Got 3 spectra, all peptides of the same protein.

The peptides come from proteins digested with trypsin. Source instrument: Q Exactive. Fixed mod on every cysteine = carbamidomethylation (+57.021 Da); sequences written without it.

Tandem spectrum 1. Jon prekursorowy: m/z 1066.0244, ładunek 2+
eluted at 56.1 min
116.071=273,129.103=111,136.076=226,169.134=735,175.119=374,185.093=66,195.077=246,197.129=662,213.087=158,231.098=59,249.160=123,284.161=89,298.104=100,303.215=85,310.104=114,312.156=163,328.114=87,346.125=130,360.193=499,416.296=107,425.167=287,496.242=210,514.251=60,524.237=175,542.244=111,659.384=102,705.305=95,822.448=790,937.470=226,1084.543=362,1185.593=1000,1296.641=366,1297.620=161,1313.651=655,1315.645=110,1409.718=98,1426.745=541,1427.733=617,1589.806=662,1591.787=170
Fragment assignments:
175.119 y1 +R
303.215 y2 +K
416.296 y3 +L
659.384 y5 +NE
822.448 y6 +Y
937.470 y7 +D
1084.543 y8 +F
1185.593 y9 +T
1313.651 y10 +Q
1426.745 y11 +L
1589.806 y12 +Y
231.098 b2 +ET
346.125 b3 +D
542.244 b5 +PV
705.305 b6 +Y
1409.718 y11-NH3
213.087 b2-H2O
328.114 b3-H2O
425.167 b4-H2O
524.237 b5-H2O
514.251 a5
169.134 int(PV-CO)
197.129 int(PV)
312.156 int(DPV)
360.193 int(PVY)
136.076 immonium Y
Rank 1: ETDPVYLQTFDYNELKR
Estimated confidence: 0.99

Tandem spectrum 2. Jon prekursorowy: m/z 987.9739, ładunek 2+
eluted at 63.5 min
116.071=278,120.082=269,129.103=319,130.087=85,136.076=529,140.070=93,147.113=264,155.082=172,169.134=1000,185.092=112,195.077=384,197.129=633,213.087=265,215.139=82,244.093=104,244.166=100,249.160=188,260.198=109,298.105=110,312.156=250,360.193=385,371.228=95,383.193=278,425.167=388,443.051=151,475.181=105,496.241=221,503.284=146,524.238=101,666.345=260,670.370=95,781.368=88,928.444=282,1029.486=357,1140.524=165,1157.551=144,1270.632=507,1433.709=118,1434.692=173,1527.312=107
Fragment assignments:
147.113 y1 +K
260.198 y2 +L
503.284 y4 +NE
666.345 y5 +Y
781.368 y6 +D
928.444 y7 +F
1029.486 y8 +T
1157.551 y9 +Q
1270.632 y10 +L
1433.709 y11 +Y
129.103 y1-H2O
130.087 y1-NH3
371.228 y3-H2O
1140.524 y9-NH3
213.087 b2-H2O
425.167 b4-H2O
524.238 b5-H2O
169.134 int(PV-CO)
197.129 int(PV)
244.093 int(NE)
312.156 int(DPV)
360.193 int(PVY)
120.082 immonium F
136.076 immonium Y
Rank 1: ETDPVYLQTFDYNELK
Estimated confidence: 0.99

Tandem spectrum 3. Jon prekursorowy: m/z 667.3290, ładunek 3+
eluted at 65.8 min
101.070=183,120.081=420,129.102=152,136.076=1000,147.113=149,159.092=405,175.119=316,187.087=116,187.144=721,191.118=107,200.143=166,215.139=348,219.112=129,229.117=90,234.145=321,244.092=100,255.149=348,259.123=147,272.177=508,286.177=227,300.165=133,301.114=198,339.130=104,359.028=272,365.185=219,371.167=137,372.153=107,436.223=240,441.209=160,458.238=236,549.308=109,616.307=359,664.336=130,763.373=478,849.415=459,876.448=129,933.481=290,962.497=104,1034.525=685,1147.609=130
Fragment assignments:
147.113 y1 +K
234.145 y2 +S
365.185 y3 +M
436.223 y4 +A
549.308 y5 +L
664.336 y6 +D
849.415 y8 +GQ
962.497 y9 +L
215.139 b2 +TL
286.177 b3 +A
129.102 y1-H2O
187.144 a2
191.118 int(AF-CO)
219.112 int(AF)
229.117 int(DL)
244.092 int(QD)
301.114 int(GQD)
372.153 int(QGAD)
101.070 immonium Q
120.081 immonium F
136.076 immonium Y
Rank 1: TLAFAQGADYLGQDLAMSK
Estimated confidence: 0.90

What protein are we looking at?
glycerophosphodiester phosphodiesterase (glpQ, A0AAE6IW36, Treponema phagedenis).

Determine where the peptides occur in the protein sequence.
TLAFAQGADYLGQDLAMSK (47-65), ETDPVYLQTFDYNELK (196-211), ETDPVYLQTFDYNELKR (196-212).

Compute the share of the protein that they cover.
Covered: 36 of 357 residues = 10%.